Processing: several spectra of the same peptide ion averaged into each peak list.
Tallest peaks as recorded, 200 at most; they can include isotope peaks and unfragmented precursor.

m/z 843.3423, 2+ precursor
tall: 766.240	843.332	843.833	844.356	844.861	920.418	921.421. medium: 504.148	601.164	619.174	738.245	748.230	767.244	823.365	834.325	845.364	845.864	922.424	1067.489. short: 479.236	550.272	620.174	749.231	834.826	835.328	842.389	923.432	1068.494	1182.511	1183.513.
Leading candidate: GDDDTDFPGSEATSGSK
Certainty: 0.90
PTMs: none
Share of listed intensity explained: 75%
Order taken from the database: G1-T5, G9-E11, T13-K17
Interpreted peaks: 479.24 y5, 550.27 y6, 823.37 y9, 920.42 y10, 1067.49 y11, 1182.51 y12, 504.15 b5, 619.17 b6, 766.24 b7, 601.16 b6-H2O, 748.23 b7-H2O, 738.25 a7, 834.33 parent-H2O++, 843.33 parent++, 620.17 b6 13C, 749.23 b7-H2O 13C, 767.24 b7 13C, 834.83 parent-H2O++ 13C, 835.33 parent-H2O++ 13C2, 843.83 parent++ 13C, 921.42 y10 13C, 922.42 y10 13C2, 923.43 y10 13C3, 1068.49 y11 13C, 1183.51 y12 13C

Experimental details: Sample organism: Zea mays. How were the ions fragmented? By CID.